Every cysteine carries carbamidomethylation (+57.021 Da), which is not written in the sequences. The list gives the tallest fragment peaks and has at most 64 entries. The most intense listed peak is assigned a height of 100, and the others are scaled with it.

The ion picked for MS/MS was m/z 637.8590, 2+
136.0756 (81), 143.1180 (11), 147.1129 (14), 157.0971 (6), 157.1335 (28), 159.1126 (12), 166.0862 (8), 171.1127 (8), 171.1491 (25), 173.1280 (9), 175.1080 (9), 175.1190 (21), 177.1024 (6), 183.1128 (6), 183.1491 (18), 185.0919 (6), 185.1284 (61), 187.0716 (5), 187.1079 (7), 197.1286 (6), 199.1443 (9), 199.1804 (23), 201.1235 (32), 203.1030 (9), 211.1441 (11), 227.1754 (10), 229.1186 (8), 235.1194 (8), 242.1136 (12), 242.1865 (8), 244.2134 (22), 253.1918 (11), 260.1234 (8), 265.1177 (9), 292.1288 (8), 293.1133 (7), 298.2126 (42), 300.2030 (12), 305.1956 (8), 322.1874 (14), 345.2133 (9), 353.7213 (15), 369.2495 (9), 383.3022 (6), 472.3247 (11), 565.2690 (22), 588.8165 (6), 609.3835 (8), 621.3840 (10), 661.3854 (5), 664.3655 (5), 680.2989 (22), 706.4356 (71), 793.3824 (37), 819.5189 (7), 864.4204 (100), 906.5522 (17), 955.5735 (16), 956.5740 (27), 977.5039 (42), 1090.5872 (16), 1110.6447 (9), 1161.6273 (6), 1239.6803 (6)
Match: LALIALDNEFR 99%
Elemental formula: C58H95N15O17; Precursor mass error: +0.3 ppm; Explained intensity: 38%; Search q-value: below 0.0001; Protein match: Uncharacterized protein (EHI_035670, C4LXZ7); Taxon: Entamoeba histolytica; Neutral mass: 1273.703 Da; Order not fixed by the main ion series: N8-E9
Matched peaks: 175.1190 -> y1, 322.1874 -> y2, 565.2690 -> y4, 680.2989 -> y5, 793.3824 -> y6, 864.4204 -> y7, 977.5039 -> y8, 1090.5872 -> y9, 1161.6273 -> y10, 185.1284 -> b2, 298.2126 -> b3, 157.1335 -> a2, 369.2495 -> int. ALIA

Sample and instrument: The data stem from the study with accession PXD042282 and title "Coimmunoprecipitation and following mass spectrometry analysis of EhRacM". The sample was prepared from Entamoeba histolytica HM-1:IMSS. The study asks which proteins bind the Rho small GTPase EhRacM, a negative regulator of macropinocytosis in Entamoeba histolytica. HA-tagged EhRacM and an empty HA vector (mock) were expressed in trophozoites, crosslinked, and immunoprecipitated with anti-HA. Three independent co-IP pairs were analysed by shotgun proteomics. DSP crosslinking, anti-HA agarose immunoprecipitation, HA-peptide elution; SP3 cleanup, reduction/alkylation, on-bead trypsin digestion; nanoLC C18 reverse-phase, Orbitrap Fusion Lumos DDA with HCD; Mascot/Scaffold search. The sample: strain: HM-1:IMSS; material: trophozoites; genotype: HA-EhRacM overexpression; treatment: DSP crosslinking; medium: BIS medium; extract: anti-HA co-immunoprecipitation eluate. Cleavage enzyme: trypsin. The instrument was Orbitrap Fusion Lumos.